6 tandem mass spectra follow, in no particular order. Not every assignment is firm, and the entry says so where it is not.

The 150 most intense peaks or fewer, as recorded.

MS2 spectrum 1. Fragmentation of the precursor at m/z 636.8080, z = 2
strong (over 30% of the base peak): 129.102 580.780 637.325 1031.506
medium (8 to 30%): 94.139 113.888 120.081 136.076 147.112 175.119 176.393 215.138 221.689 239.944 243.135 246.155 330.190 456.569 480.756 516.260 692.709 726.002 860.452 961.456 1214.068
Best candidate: no confident match

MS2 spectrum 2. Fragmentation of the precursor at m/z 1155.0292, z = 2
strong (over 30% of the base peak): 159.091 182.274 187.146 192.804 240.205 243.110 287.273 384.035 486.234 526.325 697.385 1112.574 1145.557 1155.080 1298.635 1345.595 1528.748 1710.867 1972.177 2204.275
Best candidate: no confident match

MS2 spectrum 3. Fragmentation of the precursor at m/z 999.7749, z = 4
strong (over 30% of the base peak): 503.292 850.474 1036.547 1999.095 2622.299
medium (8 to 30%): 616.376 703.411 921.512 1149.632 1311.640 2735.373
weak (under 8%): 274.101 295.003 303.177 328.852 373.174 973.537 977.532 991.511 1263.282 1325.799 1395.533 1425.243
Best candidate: no confident match

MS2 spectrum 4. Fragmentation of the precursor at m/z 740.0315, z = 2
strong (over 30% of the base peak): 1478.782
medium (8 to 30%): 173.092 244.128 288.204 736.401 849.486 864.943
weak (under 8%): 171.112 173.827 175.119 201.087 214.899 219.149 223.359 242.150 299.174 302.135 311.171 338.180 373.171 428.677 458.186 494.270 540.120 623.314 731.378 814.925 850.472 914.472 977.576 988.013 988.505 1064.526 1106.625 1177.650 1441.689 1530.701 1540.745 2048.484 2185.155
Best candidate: unidentified

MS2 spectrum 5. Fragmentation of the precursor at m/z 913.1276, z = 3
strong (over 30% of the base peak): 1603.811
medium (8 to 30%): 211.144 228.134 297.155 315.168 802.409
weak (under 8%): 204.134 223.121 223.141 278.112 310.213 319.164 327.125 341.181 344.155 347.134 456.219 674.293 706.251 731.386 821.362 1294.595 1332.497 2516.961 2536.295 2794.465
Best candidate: unknown

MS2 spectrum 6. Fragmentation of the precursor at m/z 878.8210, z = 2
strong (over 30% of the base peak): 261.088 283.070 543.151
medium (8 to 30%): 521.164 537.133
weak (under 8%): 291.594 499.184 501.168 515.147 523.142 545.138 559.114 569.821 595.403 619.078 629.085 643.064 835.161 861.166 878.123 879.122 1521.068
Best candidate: no reliable match

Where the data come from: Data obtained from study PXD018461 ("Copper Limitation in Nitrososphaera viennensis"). Sample species: Nitrososphaera viennensis EN76. Cleaved with trypsin. Spectrometer: Q Exactive Plus. The software merged each recognised isotope cluster into one peak at charge 1.